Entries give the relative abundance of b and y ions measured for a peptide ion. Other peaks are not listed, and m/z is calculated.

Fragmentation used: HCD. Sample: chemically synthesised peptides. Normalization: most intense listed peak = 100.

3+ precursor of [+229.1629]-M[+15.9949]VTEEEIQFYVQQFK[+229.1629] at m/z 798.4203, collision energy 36
376.276 62 y1
523.344 48 y2
577.322 7 b3
651.403 25 y3
706.364 7 b4
779.461 44 y4
835.407 22 b5
878.530 29 y5
964.449 100 b6
1041.593 17 y6
1077.534 26 b7
1205.592 14 b8

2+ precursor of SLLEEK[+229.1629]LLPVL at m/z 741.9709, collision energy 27
201.123 4 b2
231.170 5 y2
314.207 4 b3
328.223 100 y3
441.307 10 y4
465.279 31 b6++
521.821 56 b7++
578.363 22 b8++
626.889 5 b9++
676.424 9 b10++
929.551 8 b6
1042.635 17 b7
1155.719 98 b8

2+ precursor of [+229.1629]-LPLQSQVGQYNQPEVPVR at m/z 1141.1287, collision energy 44
175.119 62 y1
274.187 4 y2
343.254 100 b1
371.240 41 y3
440.307 17 b2
470.309 44 y4
553.391 19 b3
599.351 3 y5
681.450 14 b4
696.404 26 y6
768.482 7 b5
824.462 5 y7
896.540 9 b6
921.479 4 y16++
938.505 6 y8
995.609 3 b7
1052.630 2 b8
1101.569 4 y9
1286.649 5 y11
1385.717 2 y12
1600.808 2 y14

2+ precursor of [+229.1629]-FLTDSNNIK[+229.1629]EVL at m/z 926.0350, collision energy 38
231.170 8 y2
377.239 100 b1
490.323 47 b2
591.370 19 b3
706.397 67 b4
717.471 41 y4
737.919 2 y11++
746.432 41 b9++
793.429 8 b5
810.953 67 b10++
830.555 11 y5
860.488 23 b11++
907.472 12 b6
944.598 7 y6
1021.515 28 b7
1058.641 5 y7
1134.599 15 b8
1145.673 22 y8
1260.700 8 y9
1361.747 12 y10
1474.831 7 y11

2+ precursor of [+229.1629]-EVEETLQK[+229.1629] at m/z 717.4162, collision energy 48
359.213 100 b1
376.276 23 y1
458.281 29 b2
504.334 11 y2
587.324 31 b3
617.418 4 y3
716.366 24 b4
718.466 2 y4
817.414 9 b5
847.509 1 y5
930.498 1 b6

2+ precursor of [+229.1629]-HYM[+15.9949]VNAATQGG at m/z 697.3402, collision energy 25
261.119 32 y3
362.167 30 y4
367.229 6 b1
433.204 5 y5
445.723 33 b5++
481.242 100 b6++
504.241 5 y6
516.760 65 b7++
530.292 4 b2
567.284 40 b8++
618.284 2 y7
631.313 27 b9++
659.824 36 b10++
677.328 6 b3
776.396 12 b4
890.439 14 b5
961.476 28 b6
1032.513 56 b7
1133.561 30 b8

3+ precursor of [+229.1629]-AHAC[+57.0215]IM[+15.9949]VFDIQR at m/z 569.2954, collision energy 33
175.119 11 y1
219.637 12 b2++
255.155 11 b3++
301.207 7 b1
303.178 5 y2
335.171 100 b4++
339.682 1 y5++
391.713 43 b5++
416.262 32 y3
438.266 31 b2
462.734 3 y7++
465.230 80 b6++
509.303 28 b3
514.765 9 b7++
519.276 3 y8++
531.289 25 y4
645.812 6 b9++
669.334 25 b4
678.357 63 y5
777.425 46 y6
782.418 8 b5
924.461 17 y7
929.453 2 b6
1037.545 5 y8

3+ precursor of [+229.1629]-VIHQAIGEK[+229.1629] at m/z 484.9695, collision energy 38
290.194 26 b3++
329.239 32 b1
338.216 1 y4++
354.224 100 b4++
376.276 30 y1
389.742 36 b5++
442.323 78 b2
505.318 12 y2
562.340 97 y3
579.382 70 b3
675.424 37 y4
707.440 4 b4
746.461 21 y5
778.477 2 b5
874.520 2 y6

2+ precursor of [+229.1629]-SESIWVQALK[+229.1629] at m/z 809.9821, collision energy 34
317.202 24 b1
376.276 71 y1
446.245 48 b2
489.360 39 y2
533.277 100 b3
560.397 42 y3
646.361 94 b4
688.456 43 y4
787.524 33 y5
832.440 74 b5
931.509 44 b6
973.603 31 y6
1059.567 32 b7
1086.687 6 y7
1130.604 19 b8
1173.719 7 y8
1243.688 7 b9
1302.762 3 y9

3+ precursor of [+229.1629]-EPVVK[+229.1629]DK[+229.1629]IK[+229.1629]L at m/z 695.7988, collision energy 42
132.102 2 y1
359.213 100 b1
456.266 7 b2
480.355 27 y4++
489.360 24 y2
506.334 2 b5++
555.334 15 b3
563.847 11 b6++
602.444 9 y3
654.402 11 b4
716.497 6 y6++
742.476 6 b7++
766.031 6 y7++
799.018 7 b8++
864.092 50 y9++
959.702 16 y4
1011.660 4 b5
1074.729 7 y5
1126.687 14 b6

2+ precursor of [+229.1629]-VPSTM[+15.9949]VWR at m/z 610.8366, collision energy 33
175.119 22 y1
329.239 100 b1
361.198 3 y2
426.291 1 b2
446.721 3 y7++
460.267 2 y3
513.323 1 b3
614.371 5 b4
761.406 6 b5
860.475 6 b6
892.435 31 y7
1046.554 2 b7

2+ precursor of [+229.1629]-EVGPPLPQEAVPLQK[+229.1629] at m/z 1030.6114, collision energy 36
359.213 30 b1
376.276 21 y1
458.281 23 b2
504.334 11 y2
515.303 32 b3
612.355 12 b4
617.418 2 y3
709.408 4 b5
714.471 100 y4
773.464 23 y12++
813.540 9 y5
822.492 38 b6
884.577 8 y6
1013.619 5 y7
1047.604 2 b8
1176.646 7 b9
1238.731 27 y9
1247.683 12 b10
1346.752 15 b11
1448.867 4 y11
1545.920 7 y12
1602.942 7 y13
1702.010 1 y14

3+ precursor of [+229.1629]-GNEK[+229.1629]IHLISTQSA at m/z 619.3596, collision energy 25
177.087 33 y2
305.146 8 y3
493.225 17 y5
500.813 17 b5++
569.343 75 b6++
625.885 75 b7++
682.427 100 b8++
725.943 33 b9++
776.467 25 b10++
840.496 42 b11++